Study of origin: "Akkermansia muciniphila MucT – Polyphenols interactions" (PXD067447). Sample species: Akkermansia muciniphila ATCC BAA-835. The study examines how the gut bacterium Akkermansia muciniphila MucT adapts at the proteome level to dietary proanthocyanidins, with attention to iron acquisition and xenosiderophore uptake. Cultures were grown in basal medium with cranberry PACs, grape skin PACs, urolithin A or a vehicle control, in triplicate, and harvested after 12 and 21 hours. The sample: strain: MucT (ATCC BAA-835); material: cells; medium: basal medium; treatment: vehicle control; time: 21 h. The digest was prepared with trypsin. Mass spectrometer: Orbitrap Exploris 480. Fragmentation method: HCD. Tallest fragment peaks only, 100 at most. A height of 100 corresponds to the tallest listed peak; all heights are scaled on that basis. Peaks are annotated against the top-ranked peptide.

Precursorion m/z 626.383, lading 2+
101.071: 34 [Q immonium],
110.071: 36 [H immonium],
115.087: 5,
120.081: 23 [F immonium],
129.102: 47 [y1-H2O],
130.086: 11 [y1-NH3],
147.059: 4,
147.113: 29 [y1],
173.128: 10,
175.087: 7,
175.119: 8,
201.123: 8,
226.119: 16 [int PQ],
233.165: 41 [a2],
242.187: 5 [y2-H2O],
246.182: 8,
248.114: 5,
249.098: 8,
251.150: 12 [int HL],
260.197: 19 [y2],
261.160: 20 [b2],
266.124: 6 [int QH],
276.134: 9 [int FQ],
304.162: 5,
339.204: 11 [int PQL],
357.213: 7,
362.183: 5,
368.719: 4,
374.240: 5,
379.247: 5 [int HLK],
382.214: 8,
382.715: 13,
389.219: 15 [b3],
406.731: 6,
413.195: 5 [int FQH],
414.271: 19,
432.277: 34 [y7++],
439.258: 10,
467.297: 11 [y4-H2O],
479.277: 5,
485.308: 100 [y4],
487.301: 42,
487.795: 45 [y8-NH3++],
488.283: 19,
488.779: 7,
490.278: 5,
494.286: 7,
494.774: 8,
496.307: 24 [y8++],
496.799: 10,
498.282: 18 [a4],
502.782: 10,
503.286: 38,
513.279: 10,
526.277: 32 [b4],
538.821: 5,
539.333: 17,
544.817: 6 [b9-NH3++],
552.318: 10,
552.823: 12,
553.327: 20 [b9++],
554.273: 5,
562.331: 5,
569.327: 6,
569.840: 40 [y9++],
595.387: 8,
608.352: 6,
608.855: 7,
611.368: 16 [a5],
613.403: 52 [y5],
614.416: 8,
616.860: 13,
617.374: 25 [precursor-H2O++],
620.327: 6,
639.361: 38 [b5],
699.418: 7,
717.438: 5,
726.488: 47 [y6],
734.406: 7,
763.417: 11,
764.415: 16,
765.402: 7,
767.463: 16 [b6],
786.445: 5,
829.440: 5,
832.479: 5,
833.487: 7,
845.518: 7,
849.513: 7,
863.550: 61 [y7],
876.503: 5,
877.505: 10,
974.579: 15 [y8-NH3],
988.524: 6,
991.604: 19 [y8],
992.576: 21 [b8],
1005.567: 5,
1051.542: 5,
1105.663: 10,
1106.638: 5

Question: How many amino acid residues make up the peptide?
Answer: 10 residues in total.

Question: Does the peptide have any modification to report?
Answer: No, none to report.

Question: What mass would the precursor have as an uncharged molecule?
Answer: 1250.751 Da, the result of (m/z minus 1.00728) times 2.

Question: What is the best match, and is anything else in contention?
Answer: LFQHLKPQLK, 99%
Another precursor seems to contribute: QLRDIHIQVK, charge 2, m/z 625.37; its peaks: y2 246.182, y3 374.240, b4 513.279, b6 763.417, b7 876.503